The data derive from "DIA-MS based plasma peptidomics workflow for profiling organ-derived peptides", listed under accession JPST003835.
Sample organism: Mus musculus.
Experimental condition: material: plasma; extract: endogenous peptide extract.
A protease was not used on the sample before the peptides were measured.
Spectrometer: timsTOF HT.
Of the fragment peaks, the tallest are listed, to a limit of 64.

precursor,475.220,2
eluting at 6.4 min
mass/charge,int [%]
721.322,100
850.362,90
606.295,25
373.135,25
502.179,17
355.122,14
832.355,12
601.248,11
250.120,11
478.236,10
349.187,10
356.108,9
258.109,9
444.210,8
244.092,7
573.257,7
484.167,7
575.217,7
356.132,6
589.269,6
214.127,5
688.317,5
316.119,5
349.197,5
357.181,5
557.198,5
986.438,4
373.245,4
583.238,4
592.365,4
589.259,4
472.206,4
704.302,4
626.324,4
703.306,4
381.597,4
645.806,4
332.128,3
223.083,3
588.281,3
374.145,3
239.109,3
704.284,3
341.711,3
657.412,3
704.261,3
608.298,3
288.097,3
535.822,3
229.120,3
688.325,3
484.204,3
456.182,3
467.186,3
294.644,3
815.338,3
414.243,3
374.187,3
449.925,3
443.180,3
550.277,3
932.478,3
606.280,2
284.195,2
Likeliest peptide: VEDQEVCK
Estimated confidence: 0.99
Competing matches: none
Modified residues: none | Theoretical neutral mass: 948.4222 Da | Share of listed intensity explained: 70% | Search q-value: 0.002 | Taxon: Mus musculus | Observed mass: 948.425 Da
Peak assignments:
721.322	y(6)
850.362	y(7)
606.295	y(5)
373.135	int EDQ
502.179	int EDQE
832.355	y(7)-H2O
601.248	b(5)
250.120	y(2)
478.236	y(4)
349.187	y(3)
258.109	int QE
444.210	a(4)
244.092	int DQ
573.257	a(5)
589.269	y(5)-NH3
357.181	int QEV
583.238	b(5)-H2O
472.206	b(4)
703.306	y(6)-H2O
332.128	int EVC
588.281	y(5)-H2O
704.284	y(6)-NH3
229.120	b(2)
294.644	y(5)-H2O 2+